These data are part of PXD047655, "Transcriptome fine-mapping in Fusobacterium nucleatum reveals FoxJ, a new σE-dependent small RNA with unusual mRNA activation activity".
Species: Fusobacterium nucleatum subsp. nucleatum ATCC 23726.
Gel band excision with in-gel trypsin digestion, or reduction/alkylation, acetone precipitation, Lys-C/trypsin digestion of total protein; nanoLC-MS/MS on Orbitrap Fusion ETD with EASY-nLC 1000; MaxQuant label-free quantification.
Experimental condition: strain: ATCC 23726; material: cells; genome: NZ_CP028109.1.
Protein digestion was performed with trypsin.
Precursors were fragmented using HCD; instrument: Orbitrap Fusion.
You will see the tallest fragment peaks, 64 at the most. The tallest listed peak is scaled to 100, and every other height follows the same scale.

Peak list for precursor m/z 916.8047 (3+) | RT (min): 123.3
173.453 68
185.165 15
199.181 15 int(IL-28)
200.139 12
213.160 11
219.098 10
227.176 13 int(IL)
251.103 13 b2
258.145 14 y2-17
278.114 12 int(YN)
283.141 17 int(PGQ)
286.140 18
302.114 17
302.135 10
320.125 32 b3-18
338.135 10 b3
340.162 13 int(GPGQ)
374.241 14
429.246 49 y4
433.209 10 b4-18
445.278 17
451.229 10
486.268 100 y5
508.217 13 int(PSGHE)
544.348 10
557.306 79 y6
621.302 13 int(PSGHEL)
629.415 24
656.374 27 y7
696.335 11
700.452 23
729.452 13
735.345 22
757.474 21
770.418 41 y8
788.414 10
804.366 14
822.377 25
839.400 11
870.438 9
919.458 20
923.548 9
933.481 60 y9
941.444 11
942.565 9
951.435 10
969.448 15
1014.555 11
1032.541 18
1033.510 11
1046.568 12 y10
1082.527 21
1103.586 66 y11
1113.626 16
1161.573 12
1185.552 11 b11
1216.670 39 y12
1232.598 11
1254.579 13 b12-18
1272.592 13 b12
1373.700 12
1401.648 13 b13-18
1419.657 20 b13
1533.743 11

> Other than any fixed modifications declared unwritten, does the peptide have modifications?
None to report.

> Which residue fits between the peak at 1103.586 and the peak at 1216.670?
The step is 113.084; leucine or isoleucine (L/I) has residue mass 113.084 and matches it.

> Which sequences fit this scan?
YSSLPSGHELNSFILGLYNVAGPGQK
Confidence in the match: confident
Probable second peptide in the scan: RFVLIAGPC[Carbamidomethyl]VMESQELMDEVAGGIK (3+), giving y4 374.241, y5 445.278, y6 544.348, b5 629.415, b6 700.452, b7 757.474, y8 788.414, y9 919.458, b9 1014.555, y10 1032.541, b10 1113.626, b12 1373.700